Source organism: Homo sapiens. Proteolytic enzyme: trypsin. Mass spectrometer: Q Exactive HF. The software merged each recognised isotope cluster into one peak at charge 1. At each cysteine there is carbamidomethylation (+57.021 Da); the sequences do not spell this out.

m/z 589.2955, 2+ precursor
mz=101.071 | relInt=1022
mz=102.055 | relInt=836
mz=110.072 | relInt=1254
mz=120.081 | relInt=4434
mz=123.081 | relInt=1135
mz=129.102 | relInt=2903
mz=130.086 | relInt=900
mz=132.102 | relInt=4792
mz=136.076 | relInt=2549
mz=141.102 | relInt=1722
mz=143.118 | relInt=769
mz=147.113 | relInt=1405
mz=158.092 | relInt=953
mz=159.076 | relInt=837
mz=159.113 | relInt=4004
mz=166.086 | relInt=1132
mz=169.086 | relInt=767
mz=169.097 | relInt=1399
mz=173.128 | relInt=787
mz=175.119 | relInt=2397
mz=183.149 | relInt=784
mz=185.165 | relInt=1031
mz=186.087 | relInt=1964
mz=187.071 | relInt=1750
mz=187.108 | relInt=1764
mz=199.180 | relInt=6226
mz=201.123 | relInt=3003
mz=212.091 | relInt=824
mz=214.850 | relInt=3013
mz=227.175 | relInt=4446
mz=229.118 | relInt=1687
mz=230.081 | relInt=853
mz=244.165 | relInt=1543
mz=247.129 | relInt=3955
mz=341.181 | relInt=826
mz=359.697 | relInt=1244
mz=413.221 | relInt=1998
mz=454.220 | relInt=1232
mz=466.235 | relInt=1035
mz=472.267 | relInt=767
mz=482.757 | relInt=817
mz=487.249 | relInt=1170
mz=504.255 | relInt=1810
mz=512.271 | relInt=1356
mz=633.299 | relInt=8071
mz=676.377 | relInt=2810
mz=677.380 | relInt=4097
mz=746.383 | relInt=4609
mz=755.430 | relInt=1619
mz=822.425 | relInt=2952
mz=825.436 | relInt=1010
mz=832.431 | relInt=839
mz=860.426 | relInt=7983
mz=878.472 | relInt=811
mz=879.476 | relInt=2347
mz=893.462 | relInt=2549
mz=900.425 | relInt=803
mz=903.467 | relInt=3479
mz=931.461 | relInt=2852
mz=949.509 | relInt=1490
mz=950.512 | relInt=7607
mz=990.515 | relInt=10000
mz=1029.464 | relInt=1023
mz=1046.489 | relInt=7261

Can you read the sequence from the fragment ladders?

The 2+ precursor at m/z 589.2955 corresponds to a neutral mass of 1176.576 Da.

b ions in order from the N-terminus, measured from a proton (1.007):
b ion 504.255: +503.248 = an unassigned stretch
b ion 633.299: +129.044 = E
b ion 746.383: +113.084 = L/I
b ion 860.426: +114.043 = N
b ion 931.461: +71.035 = A
b ion 1046.489: +115.028 = D
(MH+ - H2O) less the final b ion: 113.08 = L/I

What the steps support is [gap 503.248]ELNADL; they leave the rest open. Any L could be I.

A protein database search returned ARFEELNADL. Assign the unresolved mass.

Gap 503.248 -> ARFE (503.249)
Whole peptide: calculated 1176.578 Da, measured 1176.576.

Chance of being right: 0.99
Fragment matches: imm(E) 102.055, imm(F) 120.081, y1 132.102, y2-H2O 229.118, y2 247.129, b8++ 466.235, b4 504.255, b5 633.299, b6 746.383, a7 832.431, b7 860.426, a8 903.467, b8 931.461, b9-NH3 1029.464, b9 1046.489